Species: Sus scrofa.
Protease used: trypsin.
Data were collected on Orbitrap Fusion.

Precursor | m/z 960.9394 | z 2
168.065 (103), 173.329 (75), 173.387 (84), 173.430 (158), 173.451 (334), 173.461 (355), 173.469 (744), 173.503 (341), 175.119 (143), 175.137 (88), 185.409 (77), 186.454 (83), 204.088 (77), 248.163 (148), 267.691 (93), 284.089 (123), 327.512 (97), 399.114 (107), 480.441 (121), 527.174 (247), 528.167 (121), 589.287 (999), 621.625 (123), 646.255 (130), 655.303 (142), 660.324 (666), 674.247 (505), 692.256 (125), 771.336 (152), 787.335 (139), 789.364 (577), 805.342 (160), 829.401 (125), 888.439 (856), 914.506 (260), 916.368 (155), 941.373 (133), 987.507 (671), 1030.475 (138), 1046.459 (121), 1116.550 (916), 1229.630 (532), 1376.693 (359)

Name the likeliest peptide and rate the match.
EGDDQFLEVVEAPEDTK
Posterior probability: 99%

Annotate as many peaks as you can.
y2 = 248.163; b3-H2O = 284.089; b4-H2O = 399.114; b5-H2O = 527.174; b5-NH3 = 528.167; y5 = 589.287; y6 = 660.324; b6-H2O = 674.247; b6 = 692.256; b7-H2O = 787.335; y7 = 789.364; b7 = 805.342; y8 = 888.439; b8-H2O = 916.368; y9 = 987.507; y10 = 1116.550; y11 = 1229.630; y12 = 1376.693

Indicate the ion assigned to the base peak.
The peak at m/z 589.287 is the ion y5, which here means the last 5 residues (PEDTK), charge 1+.

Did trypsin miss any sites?
No missed sites.

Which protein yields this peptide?
Alpha-1-B glycoprotein (A0A8D1N1G2), residues 156 to 172 (other genes whose proteins hold it: 3).